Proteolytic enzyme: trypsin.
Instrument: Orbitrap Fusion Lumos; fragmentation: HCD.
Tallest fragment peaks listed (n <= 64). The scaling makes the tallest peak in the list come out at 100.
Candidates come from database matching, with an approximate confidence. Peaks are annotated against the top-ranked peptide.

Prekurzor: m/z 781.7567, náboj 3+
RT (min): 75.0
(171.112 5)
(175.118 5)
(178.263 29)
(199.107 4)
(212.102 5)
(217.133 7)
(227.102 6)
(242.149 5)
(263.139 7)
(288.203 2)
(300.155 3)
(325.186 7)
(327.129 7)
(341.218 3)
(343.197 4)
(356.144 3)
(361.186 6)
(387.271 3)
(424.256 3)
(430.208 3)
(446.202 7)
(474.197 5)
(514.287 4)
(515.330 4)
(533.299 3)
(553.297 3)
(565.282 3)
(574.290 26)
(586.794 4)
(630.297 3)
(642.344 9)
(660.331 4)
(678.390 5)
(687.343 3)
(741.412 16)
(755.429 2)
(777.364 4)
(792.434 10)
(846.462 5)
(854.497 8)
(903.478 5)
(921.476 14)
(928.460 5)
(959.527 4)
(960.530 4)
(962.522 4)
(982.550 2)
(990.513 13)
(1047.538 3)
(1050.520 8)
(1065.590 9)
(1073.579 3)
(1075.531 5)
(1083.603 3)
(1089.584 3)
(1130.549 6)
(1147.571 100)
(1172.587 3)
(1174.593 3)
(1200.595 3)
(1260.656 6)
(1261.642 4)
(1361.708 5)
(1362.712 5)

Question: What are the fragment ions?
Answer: 175.118 y1+ +R, 288.203 y2+ +L, 387.271 y3+ +V, 515.330 y4+ +Q, 678.390 y5+ +Y, 792.434 y6+ +N, 921.476 y7+ +E, 1050.520 y8+ +E, 1147.571 y9+ +P, 574.290 y9++, 1260.656 y10+ +L, 1361.708 y11+ +T, 171.112 b2+ +VA, 300.155 b3+ +E, 514.287 b5+ +TL, 642.344 b6+ +Q, 741.412 b7+ +V, 854.497 b8+ +L, 982.550 b9+ +Q, 1083.603 b10+ +T, 1130.549 y9-NH3+, 565.282 y9-H2O++, 1065.590 b10-H2O+, 199.107 int PE-CO, 227.102 int PE, 242.149 int LQ, 325.186 int TLQ-H2O, 341.218 int LQV, 343.197 int TLQ, 356.144 int PEE, 1362.712 y11+ iso1

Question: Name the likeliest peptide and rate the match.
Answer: {"VAETLQVLQTLPEENYQVLR": "99%"}

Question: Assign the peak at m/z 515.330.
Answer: Peak at m/z 515.330, assigned y4+: the last 4 residues (QVLR), charge 1+.

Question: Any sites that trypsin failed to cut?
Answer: None were missed.

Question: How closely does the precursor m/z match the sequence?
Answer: With a calculated m/z of 781.7567, the error comes to 0.0 ppm.